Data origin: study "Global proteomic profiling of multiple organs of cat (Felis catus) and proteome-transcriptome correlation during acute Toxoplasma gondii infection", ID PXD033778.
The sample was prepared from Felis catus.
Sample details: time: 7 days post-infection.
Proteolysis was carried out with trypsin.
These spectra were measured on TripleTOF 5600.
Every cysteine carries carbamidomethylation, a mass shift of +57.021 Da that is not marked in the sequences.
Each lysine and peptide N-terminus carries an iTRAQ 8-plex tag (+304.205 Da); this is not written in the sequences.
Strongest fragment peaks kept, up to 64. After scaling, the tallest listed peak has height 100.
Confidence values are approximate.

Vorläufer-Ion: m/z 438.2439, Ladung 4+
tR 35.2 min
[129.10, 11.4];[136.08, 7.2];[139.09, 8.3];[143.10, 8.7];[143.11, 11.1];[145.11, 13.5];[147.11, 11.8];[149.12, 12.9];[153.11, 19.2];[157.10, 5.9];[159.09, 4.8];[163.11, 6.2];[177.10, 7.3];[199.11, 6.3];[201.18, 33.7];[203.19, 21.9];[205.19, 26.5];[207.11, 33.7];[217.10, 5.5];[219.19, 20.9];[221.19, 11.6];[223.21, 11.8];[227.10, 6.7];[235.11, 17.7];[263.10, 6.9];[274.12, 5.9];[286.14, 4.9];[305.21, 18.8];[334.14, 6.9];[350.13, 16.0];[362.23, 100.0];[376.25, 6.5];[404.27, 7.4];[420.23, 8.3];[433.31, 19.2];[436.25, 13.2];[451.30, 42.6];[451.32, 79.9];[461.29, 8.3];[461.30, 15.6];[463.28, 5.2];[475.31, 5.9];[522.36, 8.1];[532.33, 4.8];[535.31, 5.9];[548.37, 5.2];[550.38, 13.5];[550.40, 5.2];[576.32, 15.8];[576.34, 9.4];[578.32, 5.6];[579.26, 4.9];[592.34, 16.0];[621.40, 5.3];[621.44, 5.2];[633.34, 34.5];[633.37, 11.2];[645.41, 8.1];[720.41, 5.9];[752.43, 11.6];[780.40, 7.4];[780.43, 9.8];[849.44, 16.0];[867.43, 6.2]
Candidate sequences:
- GVDGFSFDAVK | 0.99
Mods: only the fixed ones
Elemental formula: C66[13C]14H124N18[15N]2O23
Theoretical neutral mass: 1748.9559 Da
Mass error: -5.3 ppm
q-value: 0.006
Protein: Glycosyl hydrolase family 13 catalytic domain-containing protein (SLC3A1, A0ABI7XXP2)
Protein positions: 303-313
Neutral mass: 1748.946 Da
Stretches of unproven order: F7-A9
Ion assignments: 286.14 [DAV internal] | 305.21 [intact tag] | 350.13 [SFD internal] | 362.23 [b1] | 433.31 [a2] | 451.32 [y1] | 461.30 [b2] | 550.38 [y2] | 576.32 [b3] | 633.34 [b4] | 780.43 [b5] | 849.44 [b6-H2O] | 867.43 [b6]